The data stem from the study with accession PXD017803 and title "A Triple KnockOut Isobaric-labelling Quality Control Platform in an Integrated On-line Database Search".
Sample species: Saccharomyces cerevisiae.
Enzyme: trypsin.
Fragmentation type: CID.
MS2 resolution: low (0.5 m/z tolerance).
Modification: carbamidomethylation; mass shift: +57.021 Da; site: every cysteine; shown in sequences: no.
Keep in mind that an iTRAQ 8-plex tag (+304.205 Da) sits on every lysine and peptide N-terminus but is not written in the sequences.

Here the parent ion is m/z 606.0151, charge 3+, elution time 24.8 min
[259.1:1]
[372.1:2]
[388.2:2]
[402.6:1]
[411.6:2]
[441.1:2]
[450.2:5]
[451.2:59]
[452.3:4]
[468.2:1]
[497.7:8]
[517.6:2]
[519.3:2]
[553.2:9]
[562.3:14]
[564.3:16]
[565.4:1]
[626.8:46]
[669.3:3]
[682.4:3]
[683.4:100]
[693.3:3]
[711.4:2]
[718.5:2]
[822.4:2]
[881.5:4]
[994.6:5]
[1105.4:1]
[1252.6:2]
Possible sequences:
1. ADNIYIEEIK 0.99
Molecular formula: C68[13C]14H134N18[15N]2O25
Monoisotopic mass: 1815.0239 Da
Mass error: -0.3 ppm
Matched intensity: 92%
Backbone bonds with an ion: 6 of 9
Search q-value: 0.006
Protein: GMP synthase [glutamine-hydrolyzing] (GUA1, P38625)
Matched peaks:
y(4)++	411.6
b(5)++	441.1
y(1)	451.2
y(1) isotope	452.3
b(6)++	497.7
b(7)-H2O++	553.2
b(7)++	562.3
y(2)	564.3
y(2) isotope	565.4
b(8)++	626.8
b(9)++	683.4
y(3)	693.3
b(4)	718.5
y(4)	822.4
b(5)	881.5
b(6)	994.6
b(8)	1252.6